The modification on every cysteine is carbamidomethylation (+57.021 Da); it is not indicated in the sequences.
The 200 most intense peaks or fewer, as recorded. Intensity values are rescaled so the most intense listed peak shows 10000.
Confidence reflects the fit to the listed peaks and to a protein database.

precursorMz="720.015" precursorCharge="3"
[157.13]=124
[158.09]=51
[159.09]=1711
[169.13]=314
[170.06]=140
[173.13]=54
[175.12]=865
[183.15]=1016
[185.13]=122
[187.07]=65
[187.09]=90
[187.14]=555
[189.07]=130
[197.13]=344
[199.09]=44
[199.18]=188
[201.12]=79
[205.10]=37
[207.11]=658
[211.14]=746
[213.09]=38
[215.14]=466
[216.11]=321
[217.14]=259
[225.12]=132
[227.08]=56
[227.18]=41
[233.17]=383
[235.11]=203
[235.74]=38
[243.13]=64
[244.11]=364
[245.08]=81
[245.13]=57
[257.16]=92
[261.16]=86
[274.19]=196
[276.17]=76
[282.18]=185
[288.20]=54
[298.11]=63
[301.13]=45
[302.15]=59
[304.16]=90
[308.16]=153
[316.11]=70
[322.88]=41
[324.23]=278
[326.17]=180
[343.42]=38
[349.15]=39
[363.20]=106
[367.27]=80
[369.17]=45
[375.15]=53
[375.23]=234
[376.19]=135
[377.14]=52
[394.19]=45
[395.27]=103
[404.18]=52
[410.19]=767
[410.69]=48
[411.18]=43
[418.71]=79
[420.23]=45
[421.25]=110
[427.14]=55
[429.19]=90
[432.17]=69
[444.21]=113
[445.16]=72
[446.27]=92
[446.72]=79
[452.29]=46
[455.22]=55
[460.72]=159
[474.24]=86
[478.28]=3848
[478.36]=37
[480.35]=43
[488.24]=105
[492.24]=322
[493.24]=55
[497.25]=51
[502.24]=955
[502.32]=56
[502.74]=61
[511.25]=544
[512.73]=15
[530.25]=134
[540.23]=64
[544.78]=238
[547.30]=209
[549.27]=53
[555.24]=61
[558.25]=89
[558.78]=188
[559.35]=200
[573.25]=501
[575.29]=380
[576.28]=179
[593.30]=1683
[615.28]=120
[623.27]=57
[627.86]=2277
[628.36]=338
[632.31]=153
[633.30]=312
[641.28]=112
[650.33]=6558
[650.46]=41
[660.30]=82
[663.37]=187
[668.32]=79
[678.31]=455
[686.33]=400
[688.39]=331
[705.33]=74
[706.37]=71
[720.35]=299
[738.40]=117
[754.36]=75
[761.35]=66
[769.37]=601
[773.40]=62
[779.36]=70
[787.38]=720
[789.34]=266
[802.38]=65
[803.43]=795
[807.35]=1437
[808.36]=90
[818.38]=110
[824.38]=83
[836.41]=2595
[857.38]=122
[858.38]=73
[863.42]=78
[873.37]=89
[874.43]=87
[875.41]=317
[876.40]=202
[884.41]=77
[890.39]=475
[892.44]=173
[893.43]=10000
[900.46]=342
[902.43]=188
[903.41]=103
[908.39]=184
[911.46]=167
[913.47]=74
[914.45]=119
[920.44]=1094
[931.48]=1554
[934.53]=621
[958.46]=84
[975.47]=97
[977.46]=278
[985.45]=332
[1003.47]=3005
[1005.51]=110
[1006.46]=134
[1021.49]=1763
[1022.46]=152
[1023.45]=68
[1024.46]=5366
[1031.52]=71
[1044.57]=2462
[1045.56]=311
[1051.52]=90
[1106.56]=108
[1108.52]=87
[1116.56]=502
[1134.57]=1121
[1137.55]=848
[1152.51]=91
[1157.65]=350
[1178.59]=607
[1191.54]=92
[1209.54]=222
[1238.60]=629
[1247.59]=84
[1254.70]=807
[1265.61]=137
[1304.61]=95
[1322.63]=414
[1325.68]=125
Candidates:
  SFKEGEEITIMGWGN(+0.98)GFVR, 0.99
Modified residues: deamidation on N15
Elemental formula: C97H144N24O30S
Calculated mass: 2157.0201 Da
Matched intensity: 67%
Protein's organism: Sordaria macrospora
Neutral mass: 2157.023 Da
What each peak is: 175.12 [y1], 274.19 [y2], 421.25 [y3], 478.28 [y4], 593.30 [y5], 650.33 [y6], 836.41 [y7], 418.71 [y7²⁺], 893.43 [y8], 1024.46 [y9], 1137.55 [y10], 1238.60 [y11], 235.11 [b2], 363.20 [b3], 492.24 [b4], 549.27 [b5], 678.31 [b6], 807.35 [b7], 404.18 [b7²⁺], 920.44 [b8], 460.72 [b8²⁺], 1021.49 [b9], 511.25 [b9²⁺], 1134.57 [b10], 1265.61 [b11], 1322.63 [b12], 158.09 [y1-NH3], 257.16 [y2-NH3], 576.28 [y5-NH3], 410.19 [y7-NH3²⁺], 876.40 [y8-NH3], 474.24 [b4-H2O], 660.30 [b6-H2O], 789.34 [b7-H2O], 902.43 [b8-H2O], 903.41 [b8-NH3], 1003.47 [b9-H2O], 502.24 [b9-H2O²⁺], 1116.56 [b10-H2O], 558.78 [b10-H2O²⁺], 1247.59 [b11-H2O], 1304.61 [b12-H2O], 207.11 [a2], 779.36 [a7], 892.44 [a8], 187.07 [int(EG)], 187.14 [int(IT-CO)], 189.07 [int(MG)], 197.13 [int(IT-H2O)], 205.10 [int(GF)], 215.14 [int(IT)], 216.11 [int(GW-CO)], 217.14 [int(IM-CO)], 225.12 [int(EI-H2O)], 243.13 [int(EI)], 244.11 [int(GW)], 245.13 [int(IM)], 276.17 [int(FK)], 301.13 [int(GWG)], 302.15 [int(IMG)], 304.16 [int(GFV)], 316.11 [int(EGE)], 375.15 [int(MGW)], 377.14 [int(GN(+0.98)GF)], 429.19 [int(GEEI)], 432.17 [int(MGWG)], 444.21 [int(KEGE)], 445.16 [int(EGEE)], 159.09 [imm(W)], 410.69 [y7-NH3²⁺ 13C], 502.74 [b9-H2O²⁺ 13C]

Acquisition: The sample was obtained from Sordaria macrospora. Conditions of this sample: strain: R19027 (wild type); genotype: wild type; genome: PRJNA391581; material: mycelium; time: 7 days; medium: BMM liquid medium; method: trypsin digestion, pH 8. Peptides were generated by digestion with trypsin.